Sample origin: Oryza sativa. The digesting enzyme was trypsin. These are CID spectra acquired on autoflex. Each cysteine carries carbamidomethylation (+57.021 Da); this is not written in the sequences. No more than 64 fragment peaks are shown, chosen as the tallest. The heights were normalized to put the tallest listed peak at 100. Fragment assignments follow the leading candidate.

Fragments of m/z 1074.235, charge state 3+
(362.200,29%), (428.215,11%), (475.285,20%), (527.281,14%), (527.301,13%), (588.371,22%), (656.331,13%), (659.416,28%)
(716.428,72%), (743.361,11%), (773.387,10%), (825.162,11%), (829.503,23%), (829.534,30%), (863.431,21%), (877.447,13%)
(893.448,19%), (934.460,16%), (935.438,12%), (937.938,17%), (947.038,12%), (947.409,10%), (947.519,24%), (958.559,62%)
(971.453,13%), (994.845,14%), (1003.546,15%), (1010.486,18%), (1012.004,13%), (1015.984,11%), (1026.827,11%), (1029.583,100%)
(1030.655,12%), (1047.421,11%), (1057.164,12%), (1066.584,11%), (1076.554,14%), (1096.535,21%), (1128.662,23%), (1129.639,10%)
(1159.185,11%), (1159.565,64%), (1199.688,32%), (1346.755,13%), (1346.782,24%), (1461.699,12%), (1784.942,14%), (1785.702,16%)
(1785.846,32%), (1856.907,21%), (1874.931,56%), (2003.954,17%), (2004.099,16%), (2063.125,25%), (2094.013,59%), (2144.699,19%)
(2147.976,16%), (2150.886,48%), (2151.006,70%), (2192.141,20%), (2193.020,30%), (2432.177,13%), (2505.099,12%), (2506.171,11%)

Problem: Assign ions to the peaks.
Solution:
- y4, 362.200
- b4, 428.215
- y5, 475.285
- b5, 527.281
- y6, 588.371
- b6, 656.331
- y7, 659.416
- y8, 716.428
- b7, 743.361
- y9, 829.503
- b9, 947.409
- y10, 958.559
- y11, 1029.583
- y12, 1128.662
- b11, 1159.565
- y13, 1199.688
- y14, 1346.755
- b19-H2O, 1785.846
- b20-H2O, 1856.907
- b20, 1874.931
- b21-H2O, 2003.954

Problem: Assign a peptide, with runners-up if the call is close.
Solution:
#1 AVEQVESGM(+15.99)VLGLGTGSTAAFAVAEIGALLASGK (prob. 99%)

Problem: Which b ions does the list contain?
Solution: b4, b5, b6, b7, b9, b11 and b20.